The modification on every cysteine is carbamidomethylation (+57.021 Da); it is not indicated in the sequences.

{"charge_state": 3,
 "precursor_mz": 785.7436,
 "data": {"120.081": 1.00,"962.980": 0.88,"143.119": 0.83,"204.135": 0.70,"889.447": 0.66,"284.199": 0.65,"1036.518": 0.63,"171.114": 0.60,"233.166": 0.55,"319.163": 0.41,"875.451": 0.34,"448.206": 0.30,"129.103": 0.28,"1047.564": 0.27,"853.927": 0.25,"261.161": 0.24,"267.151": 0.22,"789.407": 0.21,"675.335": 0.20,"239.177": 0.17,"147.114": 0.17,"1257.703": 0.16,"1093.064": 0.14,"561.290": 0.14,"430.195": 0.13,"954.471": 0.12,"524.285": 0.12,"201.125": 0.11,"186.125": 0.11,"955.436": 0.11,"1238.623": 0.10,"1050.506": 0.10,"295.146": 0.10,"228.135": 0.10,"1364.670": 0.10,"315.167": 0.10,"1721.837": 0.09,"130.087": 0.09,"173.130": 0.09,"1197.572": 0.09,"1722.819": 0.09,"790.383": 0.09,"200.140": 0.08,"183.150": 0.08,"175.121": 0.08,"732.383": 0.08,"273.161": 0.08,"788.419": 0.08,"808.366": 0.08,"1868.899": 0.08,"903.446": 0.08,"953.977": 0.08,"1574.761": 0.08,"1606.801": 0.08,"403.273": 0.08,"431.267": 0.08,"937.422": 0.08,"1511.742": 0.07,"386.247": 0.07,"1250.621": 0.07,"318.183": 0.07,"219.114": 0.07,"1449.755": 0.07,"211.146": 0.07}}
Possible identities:
- GLLFFAENGDRFISLNIEDGK [secure]
Mods: none
Elemental formula: C107H163N27O33
Monoisotopic mass: 2354.1907 Da
Precursor mass error: +7.8 ppm
Cleavages seen: 15 of 20
Protein match: Laminin subunit alpha-3 (LAMA3, Q16787)
Protein's organism: Homo sapiens
Measured neutral mass: 2354.209 Da
Order not shown by the fragments: G1-L2, G9-I13
Peak labels:
120.081,F immonium
129.103,y1-H2O
130.087,y1-NH3
143.119,a2
147.114,y1
171.114,b2
173.130,int IS-CO
186.125,y2-H2O
200.140,int LN-CO
201.125,int IS
204.135,y2
219.114,int FA
228.135,int LN
233.166,int LF-CO
261.161,int LF
267.151,int FF-CO
284.199,b3
295.146,int FF
315.167,int SLN
319.163,y3
403.273,a4
430.195,y4-H2O
431.267,b4
448.206,y4
561.290,y5
675.335,y6
732.383,y13^2
788.419,y7
789.407,y14^2
853.927,y15^2
875.451,y8
889.447,y16^2
953.977,y17-H2O^2
954.471,y17-NH3^2
962.980,y17^2
1036.518,y18^2
1093.064,y19^2

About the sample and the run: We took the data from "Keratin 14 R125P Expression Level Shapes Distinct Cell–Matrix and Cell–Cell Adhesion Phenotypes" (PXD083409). Source species: Homo sapiens. Experimental condition: material: integrin adhesion complexes from keratinocytes; time: 72 h culture; extract: DTBP-crosslinked integrin adhesion complex isolation, in-gel trypsin digestion. Proteolytic enzyme: trypsin. Analysis was carried out on Q Exactive HF.